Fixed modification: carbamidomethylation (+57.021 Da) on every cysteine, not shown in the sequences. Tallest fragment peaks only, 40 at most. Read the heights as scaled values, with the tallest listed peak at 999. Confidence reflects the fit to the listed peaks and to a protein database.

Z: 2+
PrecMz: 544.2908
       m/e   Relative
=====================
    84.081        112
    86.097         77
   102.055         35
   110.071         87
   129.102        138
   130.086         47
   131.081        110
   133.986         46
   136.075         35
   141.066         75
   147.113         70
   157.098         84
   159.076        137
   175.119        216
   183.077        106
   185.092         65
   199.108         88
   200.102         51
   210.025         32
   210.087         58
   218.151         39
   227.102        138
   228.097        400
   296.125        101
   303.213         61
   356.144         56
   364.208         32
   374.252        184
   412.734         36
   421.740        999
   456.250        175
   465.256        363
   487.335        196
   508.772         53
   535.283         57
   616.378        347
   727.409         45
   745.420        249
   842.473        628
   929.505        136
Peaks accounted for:
175.119 y1
303.213 y2
374.252 y3
487.335 y4
616.378 y5
745.420 y6
842.473 y7
421.740 y7 2+
929.505 y8
465.256 y8 2+
508.772 y9 2+
159.076 b2
727.409 y6-H2O
364.208 y6-H2O 2+
412.734 y7-H2O 2+
456.250 y8-H2O 2+
141.066 b2-H2O
228.097 b3-H2O
131.081 a2
535.283 precursor-H2O 2+
157.098 internal SP-CO
185.092 internal SP
199.108 internal PE-CO
227.102 internal PE
356.144 internal PEE
84.081 Imm-K-NH3
86.097 Imm-L/I
102.055 Imm-E
ID: ASSPEEIAKR
Probability correct: 99%
Mods: none
Formula: C45H78N14O17
Precursor error: +0.1 ppm
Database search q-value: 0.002
Precursor neutral mass: 1086.567 Da
Termini: one end was not made by the enzyme

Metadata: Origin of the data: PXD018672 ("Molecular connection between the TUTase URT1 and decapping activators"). Organism of origin: Arabidopsis thaliana. Peptides were generated by digestion with trypsin.